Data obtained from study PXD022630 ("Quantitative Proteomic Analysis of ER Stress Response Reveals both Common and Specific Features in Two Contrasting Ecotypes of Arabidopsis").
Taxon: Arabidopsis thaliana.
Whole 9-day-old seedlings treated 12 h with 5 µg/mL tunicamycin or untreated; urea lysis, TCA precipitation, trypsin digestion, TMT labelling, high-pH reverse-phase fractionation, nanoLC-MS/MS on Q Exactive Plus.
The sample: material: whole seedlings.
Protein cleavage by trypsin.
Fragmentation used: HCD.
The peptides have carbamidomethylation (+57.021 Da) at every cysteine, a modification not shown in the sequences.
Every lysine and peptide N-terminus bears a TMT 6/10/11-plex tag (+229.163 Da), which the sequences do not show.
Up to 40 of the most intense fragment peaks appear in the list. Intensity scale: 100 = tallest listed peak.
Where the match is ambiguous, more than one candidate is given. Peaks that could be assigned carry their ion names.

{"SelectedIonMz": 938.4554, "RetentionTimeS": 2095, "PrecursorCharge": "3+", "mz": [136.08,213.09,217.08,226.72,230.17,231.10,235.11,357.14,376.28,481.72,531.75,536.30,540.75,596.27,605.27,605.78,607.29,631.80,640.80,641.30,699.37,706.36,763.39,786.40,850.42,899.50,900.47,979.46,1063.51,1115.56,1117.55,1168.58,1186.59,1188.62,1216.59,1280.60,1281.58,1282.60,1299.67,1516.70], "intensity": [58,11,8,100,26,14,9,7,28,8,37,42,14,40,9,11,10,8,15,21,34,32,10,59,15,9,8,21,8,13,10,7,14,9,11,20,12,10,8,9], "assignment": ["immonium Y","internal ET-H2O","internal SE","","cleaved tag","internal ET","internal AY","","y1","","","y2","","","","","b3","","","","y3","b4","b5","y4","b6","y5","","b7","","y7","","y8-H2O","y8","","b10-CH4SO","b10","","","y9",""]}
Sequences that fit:
1. M(+15.99)ETVGSETEAYAIADTISYCK - almost certain, 99%
Mods: oxidation on M1
Theoretical neutral mass: 2812.3553 Da
Error: -3.9 ppm
Matched intensity: 58%
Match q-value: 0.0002
Observed mass: 2812.344 Da
Order not shown by the fragments: M1-T3, T8-A10, Y11-A12, D15-T16